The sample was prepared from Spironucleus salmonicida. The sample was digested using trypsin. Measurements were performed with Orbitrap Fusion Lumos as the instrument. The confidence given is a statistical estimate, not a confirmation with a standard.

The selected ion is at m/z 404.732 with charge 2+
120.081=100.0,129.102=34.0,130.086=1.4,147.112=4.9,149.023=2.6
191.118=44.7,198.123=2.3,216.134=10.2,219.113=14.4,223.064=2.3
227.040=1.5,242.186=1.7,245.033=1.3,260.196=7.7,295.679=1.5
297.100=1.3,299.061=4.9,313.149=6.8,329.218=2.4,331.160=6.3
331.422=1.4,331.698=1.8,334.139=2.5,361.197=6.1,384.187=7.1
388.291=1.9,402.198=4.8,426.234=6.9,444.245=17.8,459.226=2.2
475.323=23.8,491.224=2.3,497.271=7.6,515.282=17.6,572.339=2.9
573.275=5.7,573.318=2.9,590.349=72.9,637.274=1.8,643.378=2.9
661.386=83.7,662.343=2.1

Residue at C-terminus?
Lysine (K)

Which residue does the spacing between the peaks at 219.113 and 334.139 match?
Spacing 115.026 -> aspartate (D), residue mass 115.027.

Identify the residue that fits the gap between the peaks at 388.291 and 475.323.
The gap comes to 87.032. The residue that fits is serine (S), residue mass 87.032.

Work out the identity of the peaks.
147.112 y1, 260.196 y2, 388.291 y3, 475.323 y4, 590.349 y5, 295.679 y5^2, 661.386 y6, 219.113 b2, 334.139 b3, 662.343 b6, 129.102 y1-18, 130.086 y1-17, 242.186 y2-18, 572.339 y5-18, 573.318 y5-17, 643.378 y6-18, 191.118 a2, 198.123 internal-SK-18, 216.134 internal-SK, 313.149 internal-DSK-18, 329.218 internal-SKI, 331.160 internal-DSK, 402.198 internal-ADSK, 444.245 internal-DSKI, 120.081 imm. F

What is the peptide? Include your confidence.
  FADSKIK, 99%

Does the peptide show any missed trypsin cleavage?
1 altogether: after K5.

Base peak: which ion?
The peak at m/z 120.081 is assigned to imm. F, which represents the immonium ion of phenylalanine.

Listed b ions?
b2, b3 and b6.